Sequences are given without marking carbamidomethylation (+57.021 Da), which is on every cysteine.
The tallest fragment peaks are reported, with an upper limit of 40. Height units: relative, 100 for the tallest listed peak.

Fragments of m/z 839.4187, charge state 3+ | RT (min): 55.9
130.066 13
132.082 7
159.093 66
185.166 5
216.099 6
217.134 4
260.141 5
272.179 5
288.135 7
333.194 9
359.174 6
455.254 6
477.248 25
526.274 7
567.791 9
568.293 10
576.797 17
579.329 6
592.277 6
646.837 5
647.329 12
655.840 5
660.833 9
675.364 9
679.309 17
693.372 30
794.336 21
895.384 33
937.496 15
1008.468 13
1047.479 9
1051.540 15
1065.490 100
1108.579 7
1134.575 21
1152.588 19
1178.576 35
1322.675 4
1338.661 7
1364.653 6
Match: IVQHTNPFNTWIGLTDSDGSWK, 99%
Modifications: none | Chemical formula: C114H166N30O35 | Monoisotopic mass: 2515.2132 Da | Precursor mass error: +8.4 ppm | Matched intensity: 89% | Observed mass: 2515.234 Da | Stretches of unproven order: I1-T5, P7-F8, G19-S20, W21-K22
Ions assigned: 333.194: y2 | 477.248: y4 | 592.277: y5 | 679.309: y6 | 794.336: y7 | 895.384: y8 | 1008.468: y9 | 1065.490: y10 | 1178.576: y11 | 1364.653: y12 | 579.329: b5 | 693.372: b6 | 937.496: b8 | 1051.540: b9 | 526.274: b9++ | 1152.588: b10 | 576.797: b10++ | 1338.661: b11 | 1047.479: y10-H2O | 675.364: b6-H2O | 1134.575: b10-H2O | 567.791: b10-H2O++ | 660.833: b11-H2O++ | 185.166: a2 | 216.099: internal TN | 260.141: internal TW-CO | 288.135: internal TW | 359.174: internal NPF | 159.093: W immonium | 568.293: b10-H2O++ M+1

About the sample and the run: Species sampled: Homo sapiens. Peptides were fragmented with HCD.